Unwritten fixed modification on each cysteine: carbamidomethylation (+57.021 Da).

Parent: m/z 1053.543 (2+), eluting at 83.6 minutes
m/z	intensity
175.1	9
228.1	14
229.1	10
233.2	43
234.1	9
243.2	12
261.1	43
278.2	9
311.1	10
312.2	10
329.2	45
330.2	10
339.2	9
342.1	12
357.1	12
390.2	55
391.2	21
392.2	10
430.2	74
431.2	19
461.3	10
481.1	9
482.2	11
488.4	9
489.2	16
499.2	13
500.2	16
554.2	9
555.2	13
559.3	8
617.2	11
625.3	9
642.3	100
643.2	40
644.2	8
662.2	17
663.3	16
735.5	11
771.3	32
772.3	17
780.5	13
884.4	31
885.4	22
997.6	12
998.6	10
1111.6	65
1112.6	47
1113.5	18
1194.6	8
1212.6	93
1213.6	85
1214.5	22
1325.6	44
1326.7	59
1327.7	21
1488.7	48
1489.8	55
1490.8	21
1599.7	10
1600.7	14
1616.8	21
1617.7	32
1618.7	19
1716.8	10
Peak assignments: y1 = 175.1, y3 = 329.2, y4 = 430.2, y6 = 642.3, y7 = 771.3, y8 = 884.4, y9 = 997.6, y9++ = 499.2, y11 = 1111.6, y12 = 1212.6, y13 = 1325.6, y14 = 1488.7, y15 = 1617.7, y16 = 1716.8, b2 = 261.1, b3 = 390.2, b4 = 489.2, y3-H2O = 311.1, y6-NH3 = 625.3, y15-H2O = 1599.7, y15-NH3 = 1600.7, b2-H2O = 243.2, a2 = 233.2, a11 or y12-H2O = 1194.6, y4 13C = 431.2, y6 13C = 643.2, y7 13C = 772.3, y8 13C = 885.4, y11 13C = 1112.6, y12 13C = 1213.6, y14 13C = 1489.8, y15 13C = 1618.7
Ranking:
1) FLEVQ[Deamidated]YLTGGLIEPDTPGR [medium, 75%]
2) something else [very low, 25%]

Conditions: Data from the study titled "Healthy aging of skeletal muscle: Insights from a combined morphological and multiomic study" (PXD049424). Sample organism: Homo sapiens. Cryosections lysed in SDS buffer with sonication, reduced (TCEP), alkylated (IAA), S-Trap trypsin digestion; nano-LC C18 120 min gradient, DIA acquisition on Orbitrap with iRT standards; MaxQuant library-based LFQ. Recorded for this sample: material: skeletal muscle biopsy; clinical group: healthy (no neuromuscular disorder); extract: whole tissue protein lysate, tryptic digest. Cleavage enzyme: trypsin. Instrument used: Orbitrap Fusion Lumos. Fragmentation used: HCD. Fragment masses are of low resolution, good to about 0.5 m/z.